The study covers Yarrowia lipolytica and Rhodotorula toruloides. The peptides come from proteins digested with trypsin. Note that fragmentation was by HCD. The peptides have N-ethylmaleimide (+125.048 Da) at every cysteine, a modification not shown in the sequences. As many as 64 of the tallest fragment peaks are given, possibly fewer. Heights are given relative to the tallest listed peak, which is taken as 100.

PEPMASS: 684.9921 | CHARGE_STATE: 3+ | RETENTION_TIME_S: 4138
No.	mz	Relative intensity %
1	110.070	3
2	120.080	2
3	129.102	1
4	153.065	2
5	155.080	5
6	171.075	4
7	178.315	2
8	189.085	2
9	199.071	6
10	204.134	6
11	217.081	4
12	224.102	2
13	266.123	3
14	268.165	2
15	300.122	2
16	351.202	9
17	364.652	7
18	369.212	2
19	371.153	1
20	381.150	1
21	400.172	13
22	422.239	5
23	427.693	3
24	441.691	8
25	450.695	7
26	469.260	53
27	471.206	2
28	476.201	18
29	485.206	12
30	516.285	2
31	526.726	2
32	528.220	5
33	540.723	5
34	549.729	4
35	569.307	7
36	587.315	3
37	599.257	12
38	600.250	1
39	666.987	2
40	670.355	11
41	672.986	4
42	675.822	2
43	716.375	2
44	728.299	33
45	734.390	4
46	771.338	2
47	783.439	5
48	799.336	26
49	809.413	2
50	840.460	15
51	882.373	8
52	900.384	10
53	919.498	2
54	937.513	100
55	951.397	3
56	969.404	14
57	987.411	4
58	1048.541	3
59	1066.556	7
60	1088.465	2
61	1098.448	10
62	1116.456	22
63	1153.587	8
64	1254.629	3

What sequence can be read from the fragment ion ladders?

Precursor neutral mass is 2051.954 Da (m/z 684.9921, charge state 3+).

y-ion series, C-terminus onward, starting at 19.018 (water plus a proton):
y2 204.134: +185.116 = a gap that could be G + K
y3 351.202: +147.068 = F
y4 422.239: +71.037 = A
y5 569.307: +147.068 = F
y6 670.355: +101.048 = T
y7 783.439: +113.084 = L/I
y8 840.460: +57.021 = G
y9 937.513: +97.053 = P
y10 1066.556: +129.043 = E
y11 1153.587: +87.031 = S
y12 1254.629: +101.042 = T
Interval from the last y ion to the full peptide (MH+): 798.33 = a gap, left open

From the N-terminus, the b series, with one proton (1.007) as its origin:
b2 266.123: +265.116 = a gap that could be H + Q
b3 381.150: +115.027 = D
b4 528.220: +147.070 = F
b5 599.257: +71.037 = A
b6 728.299: +129.042 = E
b7 799.336: +71.037 = A
b8 900.384: +101.048 = T
b9 987.411: +87.027 = S
b10 1116.456: +129.045 = E

These singly charged ions give only part of the sequence: [265.116 Da]DFAEATSEPGLTFAF[185.116 Da]. Any L could be I.

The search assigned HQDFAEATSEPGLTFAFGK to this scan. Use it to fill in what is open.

- HQ: calculated 265.117, observed 265.116
- GK: calculated 185.116, observed 185.116
The whole peptide comes to 2051.959 Da, against 2051.954 measured.

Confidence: very high
Peak annotations:
204.134: y2
351.202: y3
422.239: y4
569.307: y5
670.355: y6
783.439: y7
840.460: y8
937.513: y9
469.260: y9(2+)
1066.556: y10
1153.587: y11
1254.629: y12
266.123: b2
381.150: b3
528.220: b4
599.257: b5
728.299: b6
364.652: b6(2+)
799.336: b7
400.172: b7(2+)
900.384: b8
450.695: b8(2+)
987.411: b9
1116.456: b10
129.102: y1-18
919.498: y9-18
1048.541: y10-18
882.373: b8-18
441.691: b8-18(2+)
969.404: b9-18
485.206: b9-18(2+)
1098.448: b10-18
549.729: b10-18(2+)
771.338: a7
1088.465: a10
155.080: internal PG
171.075: internal TS-18
189.085: internal TS
199.071: internal SE-18
217.081: internal SE
268.165: internal PGL
369.212: internal PGLT
371.153: internal SEPG
516.285: internal PGLTF
587.315: internal PGLTFA
110.070: immonium H
120.080: immonium F